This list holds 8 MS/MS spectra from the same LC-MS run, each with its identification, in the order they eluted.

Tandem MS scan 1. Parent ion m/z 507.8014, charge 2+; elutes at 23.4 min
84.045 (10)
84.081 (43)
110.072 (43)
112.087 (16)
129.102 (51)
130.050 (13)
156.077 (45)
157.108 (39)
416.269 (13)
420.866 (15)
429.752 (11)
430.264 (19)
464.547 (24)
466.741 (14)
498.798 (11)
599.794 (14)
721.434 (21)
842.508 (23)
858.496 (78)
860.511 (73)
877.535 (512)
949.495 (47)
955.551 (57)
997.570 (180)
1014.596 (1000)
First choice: RPAPRPLAH, 0.90
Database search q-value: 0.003
Peak assignments:
m/z 156.077: y1 +H
m/z 858.496: y8
m/z 429.752: y8++
m/z 430.264: b8++
m/z 842.508: b8-NH3
m/z 498.798: parent-H2O++
m/z 1014.596: parent
m/z 110.072: Imm-H
m/z 112.087: Imm-R-NH3

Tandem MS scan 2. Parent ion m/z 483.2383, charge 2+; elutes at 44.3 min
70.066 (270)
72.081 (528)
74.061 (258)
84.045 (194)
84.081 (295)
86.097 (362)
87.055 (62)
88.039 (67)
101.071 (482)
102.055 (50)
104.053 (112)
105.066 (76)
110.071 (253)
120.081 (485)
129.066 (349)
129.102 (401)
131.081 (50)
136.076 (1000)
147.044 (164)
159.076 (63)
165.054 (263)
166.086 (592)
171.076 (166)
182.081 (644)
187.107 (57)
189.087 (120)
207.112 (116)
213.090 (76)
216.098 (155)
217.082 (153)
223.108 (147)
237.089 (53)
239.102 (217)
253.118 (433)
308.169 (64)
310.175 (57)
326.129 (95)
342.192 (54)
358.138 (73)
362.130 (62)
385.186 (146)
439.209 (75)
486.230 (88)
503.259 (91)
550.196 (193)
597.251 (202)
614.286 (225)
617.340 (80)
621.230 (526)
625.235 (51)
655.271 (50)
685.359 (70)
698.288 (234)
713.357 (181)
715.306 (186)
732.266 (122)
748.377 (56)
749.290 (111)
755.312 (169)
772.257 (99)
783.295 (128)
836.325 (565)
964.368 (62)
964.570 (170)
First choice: KQNDQVSF, 0.95
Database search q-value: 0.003
Peak assignments:
m/z 166.086: y1 +F
m/z 253.118: y2 +S
m/z 486.230: b4
m/z 614.286: b5 +Q
m/z 713.357: b6 +V
m/z 685.359: a6
m/z 358.138: QND internal
m/z 72.081: Imm-V
m/z 84.045: Imm-Q-NH3
m/z 84.081: Imm-K-NH3
m/z 87.055: Imm-N
m/z 88.039: Imm-D
m/z 101.071: Imm-Q
m/z 120.081: Imm-F

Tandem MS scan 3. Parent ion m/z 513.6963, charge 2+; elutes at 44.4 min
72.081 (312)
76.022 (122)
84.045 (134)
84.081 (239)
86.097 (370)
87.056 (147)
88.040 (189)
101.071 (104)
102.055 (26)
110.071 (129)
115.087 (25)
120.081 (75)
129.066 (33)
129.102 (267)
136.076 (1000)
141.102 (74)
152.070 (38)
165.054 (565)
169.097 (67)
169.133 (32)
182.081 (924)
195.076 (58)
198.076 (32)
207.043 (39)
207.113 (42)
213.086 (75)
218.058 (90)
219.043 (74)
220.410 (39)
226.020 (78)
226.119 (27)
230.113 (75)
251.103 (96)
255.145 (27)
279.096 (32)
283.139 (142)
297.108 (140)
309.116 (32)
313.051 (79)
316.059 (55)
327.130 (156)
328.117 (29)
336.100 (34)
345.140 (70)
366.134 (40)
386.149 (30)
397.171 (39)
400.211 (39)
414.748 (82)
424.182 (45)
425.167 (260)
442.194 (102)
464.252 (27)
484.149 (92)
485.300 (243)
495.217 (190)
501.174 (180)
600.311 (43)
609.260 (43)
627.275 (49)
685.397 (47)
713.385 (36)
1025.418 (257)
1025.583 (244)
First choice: QTDPANCDY, 0.99
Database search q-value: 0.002
Peak assignments:
m/z 182.081: y1 +Y
m/z 297.108: y2 +D
m/z 230.113: b2 +QT
m/z 345.140: b3 +D
m/z 442.194: b4 +P
m/z 627.275: b6 +AN
m/z 279.096: y2-H2O
m/z 213.086: b2-NH3
m/z 327.130: b3-H2O
m/z 328.117: b3-NH3
m/z 424.182: b4-H2O
m/z 425.167: b4-NH3
m/z 495.217: b5-H2O
m/z 609.260: b6-H2O
m/z 101.071: a1
m/z 283.139: PAN internal
m/z 386.149: PANC internal
m/z 501.174: PANCD internal
m/z 84.045: Imm-Q-NH3
m/z 87.056: Imm-N
m/z 88.040: Imm-D
m/z 136.076: Imm-Y

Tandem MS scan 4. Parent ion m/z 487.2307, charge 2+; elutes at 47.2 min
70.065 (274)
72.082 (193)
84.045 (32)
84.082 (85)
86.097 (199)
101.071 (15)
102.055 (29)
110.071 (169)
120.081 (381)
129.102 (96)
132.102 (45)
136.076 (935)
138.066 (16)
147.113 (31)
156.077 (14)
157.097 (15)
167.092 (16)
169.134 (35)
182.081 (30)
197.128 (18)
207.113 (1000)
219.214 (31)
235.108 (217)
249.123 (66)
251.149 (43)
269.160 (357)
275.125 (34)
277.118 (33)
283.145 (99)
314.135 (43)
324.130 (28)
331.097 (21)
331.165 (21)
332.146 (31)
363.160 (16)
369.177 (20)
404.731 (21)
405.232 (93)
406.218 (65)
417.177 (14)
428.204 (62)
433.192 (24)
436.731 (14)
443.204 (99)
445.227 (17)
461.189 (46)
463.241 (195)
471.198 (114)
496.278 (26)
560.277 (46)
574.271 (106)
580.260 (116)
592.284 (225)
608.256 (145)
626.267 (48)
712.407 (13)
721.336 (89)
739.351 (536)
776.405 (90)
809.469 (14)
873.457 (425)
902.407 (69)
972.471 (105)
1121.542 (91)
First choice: AYFEGHHL, 0.99
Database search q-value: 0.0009
Peak assignments:
m/z 132.102: y1 +L
m/z 269.160: y2 +H
m/z 406.218: y3 +H
m/z 463.241: y4 +G
m/z 592.284: y5 +E
m/z 739.351: y6 +F
m/z 902.407: y7 +Y
m/z 235.108: b2 +AY
m/z 251.149: y2-H2O
m/z 445.227: y4-H2O
m/z 574.271: y5-H2O
m/z 721.336: y6-H2O
m/z 207.113: a2
m/z 249.123: FE-CO internal
m/z 275.125: HH internal
m/z 277.118: FE internal
m/z 324.130: EGH internal
m/z 332.146: GHH internal
m/z 461.189: EGHH internal
m/z 471.198: FEGH internal
m/z 84.045: Imm-E-H2O
m/z 86.097: Imm-L/I
m/z 102.055: Imm-E
m/z 110.071: Imm-H
m/z 120.081: Imm-F
m/z 136.076: Imm-Y

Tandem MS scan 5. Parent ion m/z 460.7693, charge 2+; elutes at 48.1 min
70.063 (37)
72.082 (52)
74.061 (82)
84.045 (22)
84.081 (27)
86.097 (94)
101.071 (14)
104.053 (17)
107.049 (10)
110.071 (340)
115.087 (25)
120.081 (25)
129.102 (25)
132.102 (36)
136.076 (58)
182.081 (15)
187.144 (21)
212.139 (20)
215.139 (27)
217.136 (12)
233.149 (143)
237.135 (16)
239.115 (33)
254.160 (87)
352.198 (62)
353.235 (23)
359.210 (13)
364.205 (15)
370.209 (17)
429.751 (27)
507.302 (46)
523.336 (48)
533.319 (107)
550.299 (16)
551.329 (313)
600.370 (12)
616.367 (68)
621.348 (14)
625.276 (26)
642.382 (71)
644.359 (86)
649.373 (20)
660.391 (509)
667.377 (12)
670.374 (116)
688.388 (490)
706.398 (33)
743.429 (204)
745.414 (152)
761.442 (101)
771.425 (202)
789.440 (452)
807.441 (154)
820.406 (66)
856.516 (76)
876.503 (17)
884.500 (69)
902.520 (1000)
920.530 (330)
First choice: PRVPTHTL, 0.99
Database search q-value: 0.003
Peak assignments:
m/z 132.102: y1 +L
m/z 233.149: y2 +T
m/z 370.209: y3 +H
m/z 667.377: y6 +VPT
m/z 254.160: b2 +PR
m/z 551.329: b5 +VPT
m/z 688.388: b6 +H
m/z 789.440: b7 +T
m/z 215.139: y2-H2O
m/z 352.198: y3-H2O
m/z 550.299: y5-H2O
m/z 237.135: b2-NH3
m/z 533.319: b5-H2O
m/z 670.374: b6-H2O
m/z 771.425: b7-H2O
m/z 523.336: a5
m/z 660.391: a6
m/z 761.442: a7
m/z 920.530: parent
m/z 239.115: TH internal
m/z 72.082: Imm-V
m/z 74.061: Imm-T
m/z 86.097: Imm-L/I
m/z 110.071: Imm-H

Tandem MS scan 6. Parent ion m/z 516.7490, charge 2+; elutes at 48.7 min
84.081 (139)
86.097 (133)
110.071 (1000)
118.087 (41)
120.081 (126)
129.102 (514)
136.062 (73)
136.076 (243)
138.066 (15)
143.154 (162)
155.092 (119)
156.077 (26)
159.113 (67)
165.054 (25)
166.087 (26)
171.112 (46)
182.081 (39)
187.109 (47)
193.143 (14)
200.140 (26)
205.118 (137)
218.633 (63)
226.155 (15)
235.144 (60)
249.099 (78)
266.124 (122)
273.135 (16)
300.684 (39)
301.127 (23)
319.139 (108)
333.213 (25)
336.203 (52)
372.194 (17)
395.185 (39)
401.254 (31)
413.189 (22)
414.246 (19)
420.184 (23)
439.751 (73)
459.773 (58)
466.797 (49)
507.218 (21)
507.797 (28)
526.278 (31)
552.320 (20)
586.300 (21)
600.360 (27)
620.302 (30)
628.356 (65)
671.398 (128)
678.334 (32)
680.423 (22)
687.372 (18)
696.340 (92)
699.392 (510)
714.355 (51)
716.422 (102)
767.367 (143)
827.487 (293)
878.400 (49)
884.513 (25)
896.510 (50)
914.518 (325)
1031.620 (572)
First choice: HQFLSTHY, 0.99
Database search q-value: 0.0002
Peak assignments:
m/z 182.081: y1 +Y
m/z 319.139: y2 +H
m/z 420.184: y3 +T
m/z 507.218: y4 +S
m/z 620.302: y5 +L
m/z 767.367: y6 +F
m/z 266.124: b2 +HQ
m/z 413.189: b3 +F
m/z 526.278: b4 +L
m/z 714.355: b6 +ST
m/z 301.127: y2-H2O
m/z 878.400: y7-NH3
m/z 249.099: b2-NH3
m/z 395.185: b3-H2O
m/z 696.340: b6-H2O
m/z 86.097: Imm-L/I
m/z 110.071: Imm-H
m/z 120.081: Imm-F
m/z 136.076: Imm-Y

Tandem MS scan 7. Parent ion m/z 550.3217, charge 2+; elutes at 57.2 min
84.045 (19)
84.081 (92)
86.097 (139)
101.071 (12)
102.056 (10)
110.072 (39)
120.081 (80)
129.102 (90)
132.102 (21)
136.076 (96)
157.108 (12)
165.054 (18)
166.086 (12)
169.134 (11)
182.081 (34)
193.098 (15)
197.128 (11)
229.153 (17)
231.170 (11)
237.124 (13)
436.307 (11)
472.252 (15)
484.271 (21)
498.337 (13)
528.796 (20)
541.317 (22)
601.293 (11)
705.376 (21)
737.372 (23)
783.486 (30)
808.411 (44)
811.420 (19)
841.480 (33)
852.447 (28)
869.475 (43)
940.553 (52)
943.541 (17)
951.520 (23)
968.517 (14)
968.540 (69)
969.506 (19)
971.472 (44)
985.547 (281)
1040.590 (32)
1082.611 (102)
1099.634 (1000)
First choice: RPRPNTFVI, 0.90
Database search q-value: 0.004
Peak assignments:
m/z 132.102: y1 +I
m/z 231.170: y2 +V
m/z 943.541: y8
m/z 869.475: b7
m/z 968.540: b8 +V
m/z 705.376: b6-NH3
m/z 852.447: b7-NH3
m/z 951.520: b8-NH3
m/z 841.480: a7
m/z 940.553: a8
m/z 541.317: parent-H2O++
m/z 1099.634: parent
m/z 86.097: Imm-L/I
m/z 120.081: Imm-F

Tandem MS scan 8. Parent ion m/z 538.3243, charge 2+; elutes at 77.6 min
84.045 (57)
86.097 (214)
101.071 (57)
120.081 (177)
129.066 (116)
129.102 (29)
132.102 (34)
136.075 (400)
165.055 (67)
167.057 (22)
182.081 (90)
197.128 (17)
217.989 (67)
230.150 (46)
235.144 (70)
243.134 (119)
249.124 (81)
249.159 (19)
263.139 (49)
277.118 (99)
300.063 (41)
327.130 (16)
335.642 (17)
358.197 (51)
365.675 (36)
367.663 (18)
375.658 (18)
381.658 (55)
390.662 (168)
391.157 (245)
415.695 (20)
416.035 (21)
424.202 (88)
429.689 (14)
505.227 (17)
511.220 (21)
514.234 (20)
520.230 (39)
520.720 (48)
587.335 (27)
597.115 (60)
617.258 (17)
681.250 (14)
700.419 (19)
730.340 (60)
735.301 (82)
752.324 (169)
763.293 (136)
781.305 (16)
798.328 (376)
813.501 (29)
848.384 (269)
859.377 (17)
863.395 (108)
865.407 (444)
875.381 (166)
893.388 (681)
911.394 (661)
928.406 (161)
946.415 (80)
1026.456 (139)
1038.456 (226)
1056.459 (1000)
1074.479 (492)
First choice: VYIITKPEL, 0.90
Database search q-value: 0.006
Peak assignments:
m/z 132.102: y1 +L
m/z 358.197: y3 +PE
m/z 587.335: y5 +TK
m/z 700.419: y6 +I
m/z 813.501: y7 +I
m/z 263.139: b2 +VY
m/z 243.134: y2-H2O
m/z 235.144: a2
m/z 84.045: Imm-E-H2O
m/z 86.097: Imm-L/I
m/z 136.075: Imm-Y

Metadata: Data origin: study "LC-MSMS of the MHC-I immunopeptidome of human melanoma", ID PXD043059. Organism of origin: Homo sapiens. Experimental condition: extract: MHC class I immunoprecipitated peptides. Note that the peptides were measured with no protease digestion. Instrument: orbitrap.